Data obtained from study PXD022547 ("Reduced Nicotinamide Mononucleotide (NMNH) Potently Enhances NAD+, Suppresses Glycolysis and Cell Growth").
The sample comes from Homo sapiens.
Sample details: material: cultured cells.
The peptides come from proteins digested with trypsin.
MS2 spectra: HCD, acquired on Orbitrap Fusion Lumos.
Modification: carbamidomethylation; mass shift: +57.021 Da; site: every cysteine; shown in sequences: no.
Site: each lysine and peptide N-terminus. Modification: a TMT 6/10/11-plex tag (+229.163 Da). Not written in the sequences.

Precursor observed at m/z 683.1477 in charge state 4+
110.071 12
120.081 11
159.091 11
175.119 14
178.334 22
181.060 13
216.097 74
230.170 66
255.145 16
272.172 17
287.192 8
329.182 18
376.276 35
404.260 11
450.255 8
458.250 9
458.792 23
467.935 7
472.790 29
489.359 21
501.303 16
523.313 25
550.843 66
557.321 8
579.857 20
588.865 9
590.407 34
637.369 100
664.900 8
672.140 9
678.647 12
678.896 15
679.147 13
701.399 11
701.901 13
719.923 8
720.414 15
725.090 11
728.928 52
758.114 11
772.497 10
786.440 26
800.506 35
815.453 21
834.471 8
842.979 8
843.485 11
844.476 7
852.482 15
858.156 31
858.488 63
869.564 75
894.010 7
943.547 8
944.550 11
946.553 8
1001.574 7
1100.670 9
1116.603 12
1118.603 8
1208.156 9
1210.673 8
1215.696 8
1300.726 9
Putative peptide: GYKHTLN[+0.9840]QIDSVKVWPR
Probability: 99%
PTMs: deamidation on N7; Theoretical neutral mass: 2728.5633 Da; Precursor error: -0.6 ppm; Matched intensity: 53%; Cleavages seen: 14 of 16; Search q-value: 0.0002; From protein: Alpha-2-HS-glycoprotein (AHSG, P12763); Residues: 55-71; Order not shown by the fragments: S11-K13
Identified fragments: 110.071 [imm H]; 159.091 [imm W]; 175.119 [y1]; 230.170 [tag ion]; 255.145 [y2-NH3]; 272.172 [y2]; 287.192 [b1]; 404.260 [b3^2+]; 450.255 [b2]; 458.250 [y3]; 467.935 [b8^3+]; 472.790 [b4^2+]; 523.313 [b5^2+]; 550.843 [y7^2+]; 557.321 [y4]; 579.857 [b6^2+]; 637.369 [b7^2+]; 664.900 [y9^2+]; 678.647 [p-H2O^4+]; 678.896 [p-NH3^4+]; 679.147 [p-NH3^4+ isotope]; 701.399 [b8^2+]; 701.901 [b8^2+ isotope]; 719.923 [y10-H2O^2+]; 720.414 [y10-NH3^2+]; 725.090 [b13^3+]; 728.928 [y10^2+]; 758.114 [b14^3+]; 786.440 [y11^2+]; 815.453 [b10^2+]; 834.471 [y12-NH3^2+]; 842.979 [y12^2+]; 843.485 [y12^2+ isotope]; 1100.670 [y7]; 1215.696 [y8]